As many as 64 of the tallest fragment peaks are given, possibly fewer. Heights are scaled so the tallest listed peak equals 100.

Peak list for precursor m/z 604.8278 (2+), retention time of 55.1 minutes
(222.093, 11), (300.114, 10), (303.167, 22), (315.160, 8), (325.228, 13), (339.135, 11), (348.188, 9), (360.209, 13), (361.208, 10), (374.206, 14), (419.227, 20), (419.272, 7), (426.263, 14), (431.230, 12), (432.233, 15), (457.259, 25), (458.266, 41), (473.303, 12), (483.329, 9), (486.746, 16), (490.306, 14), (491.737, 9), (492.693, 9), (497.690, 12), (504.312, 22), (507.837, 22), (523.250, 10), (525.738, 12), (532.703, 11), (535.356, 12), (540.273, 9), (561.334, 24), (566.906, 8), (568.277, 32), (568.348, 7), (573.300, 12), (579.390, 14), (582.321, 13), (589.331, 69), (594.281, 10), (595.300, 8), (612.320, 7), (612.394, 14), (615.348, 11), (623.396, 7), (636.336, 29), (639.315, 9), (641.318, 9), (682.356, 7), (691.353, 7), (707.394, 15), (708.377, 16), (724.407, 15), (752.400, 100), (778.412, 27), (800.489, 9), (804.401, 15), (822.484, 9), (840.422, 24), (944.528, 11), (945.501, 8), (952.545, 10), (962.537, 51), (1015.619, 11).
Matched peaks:
360.209 → y3
457.259 → y4
840.422 → y7
589.331 → b6
752.400 → b7
962.537 → b9
944.528 → b9-H2O
724.407 → a7
374.206 → internal YPL
419.227 → internal AALY
431.230 → internal GYPL
Proposed sequence: LAALYGYPLLD
Confidence in the match: 98%
Calculated mass: 1207.6489 Da
Cleavages seen: 5 of 10
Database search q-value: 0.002
From protein: Cytidylate kinase (cmk, B8H6A7)
Location: 22-32
Protein's organism: Caulobacter vibrioides
Observed mass: 1207.641 Da
Peptide ends: one end was not made by the enzyme
Residues the ladder does not order: L1-L4, Y5-G6, L10-D11

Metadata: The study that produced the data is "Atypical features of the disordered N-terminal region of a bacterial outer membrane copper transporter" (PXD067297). Organism(s): Caulobacter vibrioides NA1000. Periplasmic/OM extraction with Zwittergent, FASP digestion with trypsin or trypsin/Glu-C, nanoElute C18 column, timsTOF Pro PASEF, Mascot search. Experimental condition: strain: NA1000; medium: PYE. Digestion of the proteins employed trypsin. Spectrometer: timsTOF Pro.